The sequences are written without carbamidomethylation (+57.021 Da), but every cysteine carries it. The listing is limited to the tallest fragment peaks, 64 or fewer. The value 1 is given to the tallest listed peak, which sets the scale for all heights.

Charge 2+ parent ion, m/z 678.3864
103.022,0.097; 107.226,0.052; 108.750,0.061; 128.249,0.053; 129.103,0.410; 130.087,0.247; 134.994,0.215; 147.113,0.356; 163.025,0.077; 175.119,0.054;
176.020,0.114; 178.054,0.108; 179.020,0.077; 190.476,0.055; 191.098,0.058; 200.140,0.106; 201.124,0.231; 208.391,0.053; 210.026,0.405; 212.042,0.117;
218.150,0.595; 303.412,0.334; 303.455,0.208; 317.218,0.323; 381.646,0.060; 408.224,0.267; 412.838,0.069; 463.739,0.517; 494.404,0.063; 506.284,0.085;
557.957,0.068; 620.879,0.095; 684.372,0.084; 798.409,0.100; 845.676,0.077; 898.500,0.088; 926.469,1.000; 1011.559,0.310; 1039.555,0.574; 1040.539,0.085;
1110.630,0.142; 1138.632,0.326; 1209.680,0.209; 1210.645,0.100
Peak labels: b8 926.469, y2 218.150, b9 1039.555, b8(2+) 463.739, y1-H2O 129.103, y1 147.113, b10 1138.632, y3 317.218, a9 1011.559, y1-NH3 130.087, a2 201.124, b11 1209.680, y10-NH3 1110.630, y2-H2O 200.140, b7 798.409, y11(2+) 620.879, b6 684.372
Interpretation: DLDRIANQIVAK (prob. 0.99)
PTMs: none
Calculated mass: 1354.7569 Da
Matched intensity: 64%
Bond coverage: 7 of 11
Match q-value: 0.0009
Measured neutral mass: 1354.758 Da
Order not shown by the fragments: L2-A6

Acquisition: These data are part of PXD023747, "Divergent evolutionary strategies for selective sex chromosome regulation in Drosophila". Sampled organism(s): Drosophila virilis. Experimental condition: treatment: FLAG-only control pull-down; extract: anti-FLAG affinity purification, on-bead tryptic digest. The peptides come from proteins digested with trypsin. Fragmentation: HCD; instrument: Q Exactive HF.